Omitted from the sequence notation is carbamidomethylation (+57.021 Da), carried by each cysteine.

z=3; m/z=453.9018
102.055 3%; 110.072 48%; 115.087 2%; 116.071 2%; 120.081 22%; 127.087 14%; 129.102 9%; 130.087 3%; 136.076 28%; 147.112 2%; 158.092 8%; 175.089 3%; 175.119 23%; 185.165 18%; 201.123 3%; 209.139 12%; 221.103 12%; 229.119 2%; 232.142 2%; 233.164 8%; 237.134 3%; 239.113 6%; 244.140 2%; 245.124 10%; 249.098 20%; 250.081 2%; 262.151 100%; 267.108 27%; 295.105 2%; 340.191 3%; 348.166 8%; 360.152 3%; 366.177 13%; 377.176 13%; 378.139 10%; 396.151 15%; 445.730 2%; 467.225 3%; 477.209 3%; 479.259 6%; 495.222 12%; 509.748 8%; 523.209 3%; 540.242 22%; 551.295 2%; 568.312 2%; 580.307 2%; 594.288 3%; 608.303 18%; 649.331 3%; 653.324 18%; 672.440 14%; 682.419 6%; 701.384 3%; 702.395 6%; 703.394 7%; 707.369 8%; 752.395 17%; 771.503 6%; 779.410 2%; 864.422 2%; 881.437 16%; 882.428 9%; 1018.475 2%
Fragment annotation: imm. E = 102.055; imm. H = 110.072; imm. Y = 136.076; y1-NH3 = 158.092; y1 = 175.119; a2 = 185.165; internal VE-CO = 201.123; internal VE = 229.119; internal EH-CO = 239.113; y2-H2O = 244.140; y2-NH3 = 245.124; internal EH-H2O = 249.098; y2 = 262.151; internal EH = 267.108; internal VEH-H2O = 348.166; y3-NH3 = 360.152; internal VEH = 366.177; y3 = 377.176; internal EHE-H2O = 378.139; internal EHE = 396.151; b4 = 479.259; internal VEHE = 495.222; y8^2 = 509.748; y4-NH3 = 523.209; y4 = 540.242; a5 = 580.307; b5 = 608.303; y5 = 653.324; b6 = 707.369; y6 = 752.395; y7-NH3 = 864.422; y7 = 881.437; y8 = 1018.475
Call: IVEHEVIYDSR
Chance of being right: 99%
Other contenders: nothing close
Modifications: none | Elemental formula: C60H94N16O20 | Precursor error: +0.4 ppm | Cleavages seen: 8 of 10 | Protein's organism: Neurospora crassa

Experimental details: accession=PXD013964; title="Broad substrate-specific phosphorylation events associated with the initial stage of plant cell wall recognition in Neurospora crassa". The sample is from Neurospora crassa. Recorded for this sample: strain: FGSC 2489; genotype: wild type; medium: Vogel's salts, pre-grown on 2% sucrose; treatment: glucomannodextrins; dose: 2 mM; time: 2 minute. For digestion, trypsin was used. Source instrument: Q Exactive.